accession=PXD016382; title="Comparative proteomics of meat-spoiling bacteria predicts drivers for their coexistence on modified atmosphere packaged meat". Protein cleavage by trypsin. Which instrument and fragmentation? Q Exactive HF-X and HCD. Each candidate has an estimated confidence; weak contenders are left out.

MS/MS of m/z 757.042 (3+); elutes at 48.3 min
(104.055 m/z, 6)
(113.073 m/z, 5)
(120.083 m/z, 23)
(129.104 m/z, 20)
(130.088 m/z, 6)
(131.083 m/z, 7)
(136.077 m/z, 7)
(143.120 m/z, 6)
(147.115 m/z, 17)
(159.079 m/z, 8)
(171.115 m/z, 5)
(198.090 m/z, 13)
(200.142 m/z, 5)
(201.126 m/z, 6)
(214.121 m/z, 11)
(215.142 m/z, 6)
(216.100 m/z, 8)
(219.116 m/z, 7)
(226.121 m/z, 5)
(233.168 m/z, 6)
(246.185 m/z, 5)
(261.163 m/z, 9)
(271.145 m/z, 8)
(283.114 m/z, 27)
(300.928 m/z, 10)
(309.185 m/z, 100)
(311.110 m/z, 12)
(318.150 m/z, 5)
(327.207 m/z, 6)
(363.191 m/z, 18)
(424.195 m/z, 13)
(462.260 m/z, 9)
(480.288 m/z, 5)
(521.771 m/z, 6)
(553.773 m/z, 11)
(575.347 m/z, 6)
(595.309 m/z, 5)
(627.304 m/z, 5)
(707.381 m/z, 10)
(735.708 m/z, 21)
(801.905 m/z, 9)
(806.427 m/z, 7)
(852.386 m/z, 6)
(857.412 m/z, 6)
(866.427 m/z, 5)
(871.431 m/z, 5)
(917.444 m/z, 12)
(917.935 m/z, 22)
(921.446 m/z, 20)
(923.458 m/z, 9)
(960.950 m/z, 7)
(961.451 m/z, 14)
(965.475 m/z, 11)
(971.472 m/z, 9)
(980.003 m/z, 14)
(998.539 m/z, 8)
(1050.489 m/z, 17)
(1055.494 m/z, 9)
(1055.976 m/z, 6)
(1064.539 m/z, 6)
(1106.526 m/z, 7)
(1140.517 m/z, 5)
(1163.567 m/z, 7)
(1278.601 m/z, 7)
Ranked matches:
* M(ox)YIDKPGGIDIEDC(cam)ALVSEK (99%)
Modified residues: oxidation on M1 and carbamidomethylation on C14 | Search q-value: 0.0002 | Protein match: Ribosome maturation factor RimP (rimP, A0AAW9JNE5) | Protein positions: 39-58 | Protein's organism: Carnobacterium maltaromaticum | Order not shown by the fragments: M1-Y2, D4-K5, P6-I9, D13-A15, S18-E19
What each peak is: 283.114 a(2)+; 735.708 precursor-CH4SO+++; 921.446 y(8)+; 129.104 y(1)-H2O+; 363.191 y(3)+; 1050.489 y(9)+; 147.115 y(1)+; 980.003 y(18)++; 424.195 b(3)+; 311.110 b(2)+; 553.773 b(10)++; 801.905 y(15)++; 462.260 y(4)+; 923.458 y(17)++; 136.077 imm(Y); 1163.567 y(10)+; 1106.526 b(10)+; 1278.601 y(11)+; 104.055 imm(M); 130.088 y(1)-NH3+; 575.347 y(5)+